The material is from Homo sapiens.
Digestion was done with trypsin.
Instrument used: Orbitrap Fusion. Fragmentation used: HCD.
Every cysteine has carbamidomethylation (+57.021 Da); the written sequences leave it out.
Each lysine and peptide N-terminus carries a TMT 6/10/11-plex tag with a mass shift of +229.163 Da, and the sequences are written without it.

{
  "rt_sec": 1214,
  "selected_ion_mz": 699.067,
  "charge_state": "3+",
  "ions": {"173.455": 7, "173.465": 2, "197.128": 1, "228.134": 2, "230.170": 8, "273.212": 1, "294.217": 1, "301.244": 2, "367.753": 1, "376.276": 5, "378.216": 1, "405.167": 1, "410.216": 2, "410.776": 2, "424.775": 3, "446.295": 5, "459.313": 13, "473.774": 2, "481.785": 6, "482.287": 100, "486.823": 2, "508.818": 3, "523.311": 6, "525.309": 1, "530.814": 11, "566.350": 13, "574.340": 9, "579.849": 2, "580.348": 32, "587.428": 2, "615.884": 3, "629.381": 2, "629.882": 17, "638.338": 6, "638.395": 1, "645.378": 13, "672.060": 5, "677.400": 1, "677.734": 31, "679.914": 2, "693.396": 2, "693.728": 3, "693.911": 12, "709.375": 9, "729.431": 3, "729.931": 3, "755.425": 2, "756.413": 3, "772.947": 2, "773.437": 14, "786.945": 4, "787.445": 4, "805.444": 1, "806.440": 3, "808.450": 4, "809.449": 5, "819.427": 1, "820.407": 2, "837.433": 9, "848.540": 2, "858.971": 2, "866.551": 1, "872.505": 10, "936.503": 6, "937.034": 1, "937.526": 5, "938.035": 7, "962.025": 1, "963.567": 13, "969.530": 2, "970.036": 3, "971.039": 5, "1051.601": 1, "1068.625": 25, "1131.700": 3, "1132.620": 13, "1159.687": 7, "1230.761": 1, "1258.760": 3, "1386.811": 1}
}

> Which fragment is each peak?
b4++ 482.287
b6++ 580.348
prec-CH4SO+++ 677.734
y8-CH4SO 1068.625
b7++ 629.882
y5-CH4SO 773.437
y4-CH4SO 645.378
b4 963.567
y2-CH4SO 459.313
y8 1132.620
b8++ 693.911
b5++ 530.814
y6-CH4SO 872.505
y5 837.433
y3-CH4SO 574.340
y4 709.375
whole tag 230.170
b6 1159.687
y2 523.311
y6 936.503
y3 638.338
y1 376.276
b10++ isotope 787.445
b10++ 786.945
b9++ isotope 729.931
b9++ 729.431
prec-NH3+++ isotope 693.728
b3++ 424.775
b7 1258.760
a6 1131.700
y5-H2O++ 410.216
b1 587.428
y5-NH3 820.407
prec-NH3+++ 693.396
b3 848.540
internal VQ 228.134
b4-NH3++ 473.774
a7 1230.761
internal PV 197.128
b1++ 294.217
b2++ 367.753
y5-H2O 819.427
b8 1386.811

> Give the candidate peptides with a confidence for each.
KFNDPVVQADM[Oxidation]K
How sure: 99%
Close rivals: none

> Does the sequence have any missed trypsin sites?
The missed-cleavage count is 1, with no cut after K1.